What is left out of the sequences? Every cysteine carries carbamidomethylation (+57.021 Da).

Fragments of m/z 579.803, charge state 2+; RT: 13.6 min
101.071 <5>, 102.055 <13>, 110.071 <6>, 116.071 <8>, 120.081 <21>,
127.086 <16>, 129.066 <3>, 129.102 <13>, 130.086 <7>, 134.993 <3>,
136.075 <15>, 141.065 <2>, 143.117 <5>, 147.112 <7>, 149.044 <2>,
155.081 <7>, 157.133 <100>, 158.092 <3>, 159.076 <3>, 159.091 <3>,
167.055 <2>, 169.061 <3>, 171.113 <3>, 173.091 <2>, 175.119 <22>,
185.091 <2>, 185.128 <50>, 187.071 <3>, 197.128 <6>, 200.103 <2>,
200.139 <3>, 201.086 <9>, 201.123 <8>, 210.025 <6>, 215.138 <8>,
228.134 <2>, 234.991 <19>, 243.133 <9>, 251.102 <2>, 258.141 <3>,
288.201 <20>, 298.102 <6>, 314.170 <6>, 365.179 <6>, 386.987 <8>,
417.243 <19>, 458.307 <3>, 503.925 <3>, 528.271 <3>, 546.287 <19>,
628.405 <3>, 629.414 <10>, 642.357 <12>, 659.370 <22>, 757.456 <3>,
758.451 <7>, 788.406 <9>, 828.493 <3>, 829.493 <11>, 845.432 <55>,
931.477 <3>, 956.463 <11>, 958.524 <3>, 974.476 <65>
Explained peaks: y1 at 175.119; y2 at 288.201; y3 at 417.243; y4 at 546.287; y5 at 659.370; y6 at 788.406; y7 at 845.432; y8 at 974.476; b2 at 185.128; b3 at 314.170; y1-NH3 at 158.092; y4-H2O at 528.271; y8-H2O at 956.463; a2 at 157.133; int(EG-CO) at 159.076; int(EG-H2O) at 169.061; int(EG) at 187.071; int(LE-CO) at 215.138; int(LE) at 243.133; imm. E at 102.055
Proposed sequence: ALEGELEELR - very high
Modified residues: none | Molecular formula: C49H83N13O19 | Calculated mass: 1157.5928 Da | Backbone bonds with an ion: 8 of 9 | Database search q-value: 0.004 | From protein: Myosin-2 heavy chain (mhcA, P08799) | Residues: 1899-1908 | Taxon: Dictyostelium discoideum | Neutral mass: 1157.591 Da

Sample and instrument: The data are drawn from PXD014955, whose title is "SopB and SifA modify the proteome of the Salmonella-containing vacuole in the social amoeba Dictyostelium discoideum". Species listed for the study: Dictyostelium discoideum and Salmonella enterica subsp. enterica serovar Typhimurium str. 14028S. Sample conditions: fraction: gel slice 5. Proteins were digested with trypsin. Data were collected with HCD fragmentation on Q Exactive.